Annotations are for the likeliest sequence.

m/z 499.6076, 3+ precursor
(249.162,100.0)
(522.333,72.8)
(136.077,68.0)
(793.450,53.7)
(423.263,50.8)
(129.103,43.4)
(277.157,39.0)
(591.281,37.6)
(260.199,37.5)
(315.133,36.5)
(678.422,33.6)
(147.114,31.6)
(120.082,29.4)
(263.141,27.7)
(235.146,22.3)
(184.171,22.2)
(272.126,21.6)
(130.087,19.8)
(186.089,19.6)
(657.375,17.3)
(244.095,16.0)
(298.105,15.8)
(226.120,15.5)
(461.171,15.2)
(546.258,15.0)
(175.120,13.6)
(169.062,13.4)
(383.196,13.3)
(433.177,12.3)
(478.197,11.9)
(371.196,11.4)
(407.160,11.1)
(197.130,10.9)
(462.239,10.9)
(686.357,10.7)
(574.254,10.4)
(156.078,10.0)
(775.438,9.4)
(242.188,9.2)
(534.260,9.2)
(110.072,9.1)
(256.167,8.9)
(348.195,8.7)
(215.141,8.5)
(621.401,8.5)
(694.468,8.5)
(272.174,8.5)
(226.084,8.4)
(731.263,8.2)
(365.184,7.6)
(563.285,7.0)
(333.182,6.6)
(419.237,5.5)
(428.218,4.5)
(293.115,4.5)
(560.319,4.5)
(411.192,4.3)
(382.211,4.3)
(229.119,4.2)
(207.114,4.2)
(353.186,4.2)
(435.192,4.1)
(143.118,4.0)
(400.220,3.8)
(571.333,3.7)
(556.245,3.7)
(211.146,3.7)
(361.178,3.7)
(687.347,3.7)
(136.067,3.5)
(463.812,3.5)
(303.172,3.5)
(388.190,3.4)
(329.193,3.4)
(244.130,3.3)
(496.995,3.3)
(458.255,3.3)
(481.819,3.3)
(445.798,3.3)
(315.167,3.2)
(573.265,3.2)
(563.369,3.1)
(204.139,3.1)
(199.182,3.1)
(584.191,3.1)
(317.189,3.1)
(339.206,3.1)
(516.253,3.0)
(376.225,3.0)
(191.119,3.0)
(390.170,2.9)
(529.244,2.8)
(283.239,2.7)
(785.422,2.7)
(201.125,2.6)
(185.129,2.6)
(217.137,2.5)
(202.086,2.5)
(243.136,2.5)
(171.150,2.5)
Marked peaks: 129.10 = y1-H2O; 130.09 = y1-NH3; 136.08 = imm Y; 147.11 = y1; 185.13 = internal IA; 186.09 = internal AN; 201.13 = internal ID-CO; 215.14 = internal EI-CO; 226.08 = internal NE-H2O; 229.12 = internal ID; 235.15 = internal VY-CO; 242.19 = y2-H2O; 243.14 = internal EI; 244.10 = internal NE; 249.16 = a2; 256.17 = internal GVV; 260.20 = y2; 263.14 = internal VY; 272.13 = internal DGV; 277.16 = b2; 315.13 = internal ANE; 348.20 = b3; 371.20 = internal DGVV; 376.23 = internal VYL; 423.26 = y3; 428.22 = internal IANE; 462.24 = b4; 522.33 = y4; 563.29 = a5; 573.27 = b5-H2O; 574.25 = b5-NH3; 591.28 = b5; 621.40 = y5; 678.42 = y6; 686.36 = b6-H2O; 775.44 = y7-H2O; 793.45 = y7
Assignment: YIANEIDGVVYLK, 0.99
Modifications: none | Chemical formula: C70H109N15O21 | Monoisotopic mass: 1495.7922 Da | Intensity explained: 67% | Backbone bonds with an ion: 11 of 12 | Source protein: Protocadherin-20 (PCDH20, Q8N6Y1) | Residues: 430-442 | Protein's organism: Homo sapiens | Neutral mass: 1495.801 Da | Residues whose order the peaks leave open: Y1-I2

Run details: organism=Homo sapiens. Protein digestion was performed with trypsin. Which fragmentation method? HCD.